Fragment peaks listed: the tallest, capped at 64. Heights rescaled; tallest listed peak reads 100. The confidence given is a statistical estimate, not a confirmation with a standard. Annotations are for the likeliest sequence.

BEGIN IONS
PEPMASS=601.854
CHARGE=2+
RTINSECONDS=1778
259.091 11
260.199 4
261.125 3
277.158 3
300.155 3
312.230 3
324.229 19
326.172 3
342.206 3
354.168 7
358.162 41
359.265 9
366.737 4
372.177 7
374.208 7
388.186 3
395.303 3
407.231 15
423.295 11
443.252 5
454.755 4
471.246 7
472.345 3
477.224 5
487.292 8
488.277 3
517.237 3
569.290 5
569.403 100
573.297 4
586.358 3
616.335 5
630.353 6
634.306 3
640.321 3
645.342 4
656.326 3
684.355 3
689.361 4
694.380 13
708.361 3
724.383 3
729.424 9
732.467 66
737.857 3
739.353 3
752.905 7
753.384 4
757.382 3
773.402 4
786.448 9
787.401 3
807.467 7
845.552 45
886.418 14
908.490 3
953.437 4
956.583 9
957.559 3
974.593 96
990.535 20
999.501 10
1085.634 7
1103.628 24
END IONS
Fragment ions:
mz,ion
359.265,y3 +IVK
472.345,y4 +L
569.403,y5 +P
732.467,y6 +Y
366.737,y6(2+)
845.552,y7 +L
974.593,y8 +E
1103.628,y9 +E
358.162,b3 +VEE
471.246,b4 +L
634.306,b5 +Y
956.583,y8-H2O
957.559,y8-NH3
1085.634,y9-H2O
443.252,a4
259.091,int(EE)
261.125,int(YP)
324.229,int(PLI)
354.168,int(EEL-H2O)
372.177,int(EEL)
374.208,int(LYP)
423.295,int(PLIV)
487.292,int(LYPL)
Top candidate: VEELYPLIVK
Match confidence: firm, 99%
PTMs: none
Chemical formula: C58H95N11O16
Monoisotopic mass: 1201.6958 Da
Matched intensity: 69%
Backbone bonds with an ion: 7 of 9
Taxon: Myxococcus xanthus
Residues the ladder does not order: I8-K10
Probable co-eluting peptide: KGDILDDELLSTVPYK (3+), giving y3 407.231, y6 694.380, y7 807.467, b8 886.418, b9 999.501

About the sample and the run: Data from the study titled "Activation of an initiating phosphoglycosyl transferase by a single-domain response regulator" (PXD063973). The sample derives from Myxococcus xanthus DK 1622. Protease for the digest: trypsin. Tandem mass spectra were obtained on Orbitrap Exploris 480 by means of HCD fragmentation.